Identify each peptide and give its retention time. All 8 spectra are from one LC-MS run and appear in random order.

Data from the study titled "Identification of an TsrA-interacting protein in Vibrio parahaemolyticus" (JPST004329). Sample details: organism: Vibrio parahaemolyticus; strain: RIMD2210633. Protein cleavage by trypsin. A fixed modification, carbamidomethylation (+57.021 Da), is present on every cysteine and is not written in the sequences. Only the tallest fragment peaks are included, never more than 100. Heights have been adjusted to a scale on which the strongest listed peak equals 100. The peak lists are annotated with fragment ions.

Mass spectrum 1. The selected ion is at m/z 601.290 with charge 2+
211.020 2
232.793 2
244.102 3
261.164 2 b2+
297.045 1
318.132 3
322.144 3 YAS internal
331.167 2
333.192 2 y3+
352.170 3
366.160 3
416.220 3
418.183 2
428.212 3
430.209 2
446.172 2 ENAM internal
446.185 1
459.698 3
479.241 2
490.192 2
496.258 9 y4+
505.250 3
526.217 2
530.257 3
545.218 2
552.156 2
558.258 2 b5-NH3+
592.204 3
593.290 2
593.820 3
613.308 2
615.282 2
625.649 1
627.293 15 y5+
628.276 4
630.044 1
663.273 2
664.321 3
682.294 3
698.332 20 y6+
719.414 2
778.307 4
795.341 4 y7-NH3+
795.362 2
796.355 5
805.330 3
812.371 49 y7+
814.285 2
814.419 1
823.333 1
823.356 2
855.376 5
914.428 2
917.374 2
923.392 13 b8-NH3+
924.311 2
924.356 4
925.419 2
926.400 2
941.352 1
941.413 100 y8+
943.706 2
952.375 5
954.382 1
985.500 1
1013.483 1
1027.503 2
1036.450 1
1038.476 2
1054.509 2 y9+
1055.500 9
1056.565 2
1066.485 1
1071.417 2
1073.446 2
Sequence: FLENAMYASR [secure]
Eluted at 12.7 min

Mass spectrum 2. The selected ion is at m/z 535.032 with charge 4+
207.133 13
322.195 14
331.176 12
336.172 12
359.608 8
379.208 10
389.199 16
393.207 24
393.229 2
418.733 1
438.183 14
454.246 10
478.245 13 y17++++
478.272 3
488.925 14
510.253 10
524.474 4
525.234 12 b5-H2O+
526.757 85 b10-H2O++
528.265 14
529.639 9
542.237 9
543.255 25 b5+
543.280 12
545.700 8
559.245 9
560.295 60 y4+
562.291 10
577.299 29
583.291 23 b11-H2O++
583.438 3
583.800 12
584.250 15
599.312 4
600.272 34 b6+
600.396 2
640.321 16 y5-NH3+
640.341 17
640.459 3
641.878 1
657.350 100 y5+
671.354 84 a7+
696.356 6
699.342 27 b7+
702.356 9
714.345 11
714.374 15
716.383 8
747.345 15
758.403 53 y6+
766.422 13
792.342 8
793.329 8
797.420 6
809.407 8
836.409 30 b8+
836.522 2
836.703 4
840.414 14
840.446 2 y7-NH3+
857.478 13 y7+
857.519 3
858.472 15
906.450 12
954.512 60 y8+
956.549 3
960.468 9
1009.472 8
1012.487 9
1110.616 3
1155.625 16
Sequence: RAEADGVHFSIPVTPHTFR [secure]
Eluted at 13.9 min

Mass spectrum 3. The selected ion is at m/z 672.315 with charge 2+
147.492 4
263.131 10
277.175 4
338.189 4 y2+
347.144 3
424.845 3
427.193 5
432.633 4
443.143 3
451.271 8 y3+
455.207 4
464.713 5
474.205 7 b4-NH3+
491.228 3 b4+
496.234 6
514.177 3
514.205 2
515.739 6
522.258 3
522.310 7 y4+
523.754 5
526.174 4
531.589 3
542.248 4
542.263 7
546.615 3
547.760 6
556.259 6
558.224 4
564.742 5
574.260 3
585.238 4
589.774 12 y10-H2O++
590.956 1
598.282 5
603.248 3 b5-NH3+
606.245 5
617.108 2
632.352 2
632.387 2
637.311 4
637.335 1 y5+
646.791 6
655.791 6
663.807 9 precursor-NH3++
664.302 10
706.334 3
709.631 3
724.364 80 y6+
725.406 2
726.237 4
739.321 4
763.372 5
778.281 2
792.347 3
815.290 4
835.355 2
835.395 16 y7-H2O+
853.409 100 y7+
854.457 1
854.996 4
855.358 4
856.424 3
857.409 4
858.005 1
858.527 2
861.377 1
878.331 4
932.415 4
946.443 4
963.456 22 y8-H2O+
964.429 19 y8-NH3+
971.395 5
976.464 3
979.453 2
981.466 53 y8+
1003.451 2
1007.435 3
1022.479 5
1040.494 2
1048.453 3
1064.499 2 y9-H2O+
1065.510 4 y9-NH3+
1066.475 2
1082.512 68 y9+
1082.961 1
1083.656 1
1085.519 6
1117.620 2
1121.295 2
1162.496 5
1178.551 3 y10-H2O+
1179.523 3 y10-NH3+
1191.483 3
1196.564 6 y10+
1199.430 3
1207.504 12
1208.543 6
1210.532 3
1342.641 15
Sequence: FNTQESDAIYR [secure]
Eluted at 11.0 min

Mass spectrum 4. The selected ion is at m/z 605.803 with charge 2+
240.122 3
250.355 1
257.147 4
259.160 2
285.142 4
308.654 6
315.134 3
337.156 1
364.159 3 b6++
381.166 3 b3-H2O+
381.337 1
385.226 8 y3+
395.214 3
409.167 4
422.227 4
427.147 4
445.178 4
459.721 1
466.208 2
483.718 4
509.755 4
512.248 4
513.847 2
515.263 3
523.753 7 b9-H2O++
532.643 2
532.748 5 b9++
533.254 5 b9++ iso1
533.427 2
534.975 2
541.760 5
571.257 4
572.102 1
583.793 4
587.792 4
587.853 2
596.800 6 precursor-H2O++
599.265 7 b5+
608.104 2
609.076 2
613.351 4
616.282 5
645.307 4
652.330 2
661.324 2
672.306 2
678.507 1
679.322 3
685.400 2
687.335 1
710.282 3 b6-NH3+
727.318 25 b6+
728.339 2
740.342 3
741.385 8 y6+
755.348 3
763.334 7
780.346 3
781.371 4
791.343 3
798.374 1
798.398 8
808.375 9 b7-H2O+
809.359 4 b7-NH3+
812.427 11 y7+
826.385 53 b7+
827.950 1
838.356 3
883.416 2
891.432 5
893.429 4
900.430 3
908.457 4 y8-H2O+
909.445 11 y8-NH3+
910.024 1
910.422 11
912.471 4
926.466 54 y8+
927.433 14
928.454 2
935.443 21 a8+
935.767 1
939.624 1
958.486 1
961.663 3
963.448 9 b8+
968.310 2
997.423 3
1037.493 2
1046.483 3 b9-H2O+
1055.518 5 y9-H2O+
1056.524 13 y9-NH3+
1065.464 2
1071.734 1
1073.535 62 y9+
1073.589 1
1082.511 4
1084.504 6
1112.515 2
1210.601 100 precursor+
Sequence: HFNAEQVHTK [secure]
Eluted at 6.3 min

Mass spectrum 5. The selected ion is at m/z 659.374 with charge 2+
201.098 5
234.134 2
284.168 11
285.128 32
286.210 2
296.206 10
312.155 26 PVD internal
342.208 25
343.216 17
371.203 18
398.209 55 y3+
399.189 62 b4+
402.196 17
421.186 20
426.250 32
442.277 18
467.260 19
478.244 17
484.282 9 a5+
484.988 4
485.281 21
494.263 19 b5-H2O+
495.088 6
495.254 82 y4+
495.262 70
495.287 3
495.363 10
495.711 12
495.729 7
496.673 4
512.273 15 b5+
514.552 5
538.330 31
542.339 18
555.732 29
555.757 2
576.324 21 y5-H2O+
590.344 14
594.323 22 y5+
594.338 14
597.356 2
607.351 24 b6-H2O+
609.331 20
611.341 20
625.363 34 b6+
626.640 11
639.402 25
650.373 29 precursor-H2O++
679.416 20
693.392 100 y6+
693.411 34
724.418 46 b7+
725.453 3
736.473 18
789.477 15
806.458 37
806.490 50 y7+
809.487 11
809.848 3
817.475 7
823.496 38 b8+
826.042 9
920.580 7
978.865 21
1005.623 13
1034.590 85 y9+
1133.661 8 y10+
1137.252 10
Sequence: SPVDILVVPIHE [secure]
Eluted at 18.7 min

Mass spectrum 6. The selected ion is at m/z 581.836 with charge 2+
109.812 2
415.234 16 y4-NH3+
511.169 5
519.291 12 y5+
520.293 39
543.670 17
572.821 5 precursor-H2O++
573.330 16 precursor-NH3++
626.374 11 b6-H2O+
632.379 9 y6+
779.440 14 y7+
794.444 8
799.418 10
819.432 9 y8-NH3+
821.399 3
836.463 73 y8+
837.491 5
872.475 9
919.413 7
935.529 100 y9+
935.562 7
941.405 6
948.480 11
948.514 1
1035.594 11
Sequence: QVVGFISGTVR [secure]
Eluted at 14.1 min

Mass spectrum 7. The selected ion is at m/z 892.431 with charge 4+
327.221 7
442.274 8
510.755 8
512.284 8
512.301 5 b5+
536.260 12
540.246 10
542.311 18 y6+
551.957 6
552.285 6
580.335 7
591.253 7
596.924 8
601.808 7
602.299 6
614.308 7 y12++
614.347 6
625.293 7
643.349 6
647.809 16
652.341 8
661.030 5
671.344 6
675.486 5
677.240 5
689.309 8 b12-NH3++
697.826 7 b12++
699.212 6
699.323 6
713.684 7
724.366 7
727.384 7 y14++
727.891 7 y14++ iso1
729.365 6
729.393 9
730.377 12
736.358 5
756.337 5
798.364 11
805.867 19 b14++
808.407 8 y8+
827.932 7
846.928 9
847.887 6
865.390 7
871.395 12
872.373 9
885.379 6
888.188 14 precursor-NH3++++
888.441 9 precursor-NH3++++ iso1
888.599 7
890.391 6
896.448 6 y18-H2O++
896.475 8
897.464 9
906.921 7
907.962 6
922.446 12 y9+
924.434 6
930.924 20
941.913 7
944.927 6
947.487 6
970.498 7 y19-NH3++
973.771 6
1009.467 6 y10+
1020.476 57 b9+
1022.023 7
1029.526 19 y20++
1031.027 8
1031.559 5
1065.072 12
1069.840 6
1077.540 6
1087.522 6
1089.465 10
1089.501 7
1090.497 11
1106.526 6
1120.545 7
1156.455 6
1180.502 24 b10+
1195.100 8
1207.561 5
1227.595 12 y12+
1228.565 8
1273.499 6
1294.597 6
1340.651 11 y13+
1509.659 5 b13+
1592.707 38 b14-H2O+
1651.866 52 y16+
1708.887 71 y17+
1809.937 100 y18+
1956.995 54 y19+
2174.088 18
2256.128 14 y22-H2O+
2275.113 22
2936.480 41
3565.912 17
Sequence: RAVQGTDYECLTDTFTGPTLIAFSNEHPGAAAR [secure]
Eluted at 17.5 min

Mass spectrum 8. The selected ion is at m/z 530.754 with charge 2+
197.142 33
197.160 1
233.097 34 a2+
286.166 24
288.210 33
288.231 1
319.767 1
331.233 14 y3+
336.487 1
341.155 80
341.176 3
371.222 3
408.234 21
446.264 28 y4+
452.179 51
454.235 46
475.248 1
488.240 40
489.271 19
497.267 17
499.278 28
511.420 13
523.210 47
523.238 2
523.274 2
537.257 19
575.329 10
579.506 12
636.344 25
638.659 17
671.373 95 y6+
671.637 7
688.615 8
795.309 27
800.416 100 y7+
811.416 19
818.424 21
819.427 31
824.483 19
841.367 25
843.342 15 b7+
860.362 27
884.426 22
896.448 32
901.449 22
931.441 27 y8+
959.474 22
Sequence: EMEPQDLAK [secure]
Eluted at 10.4 min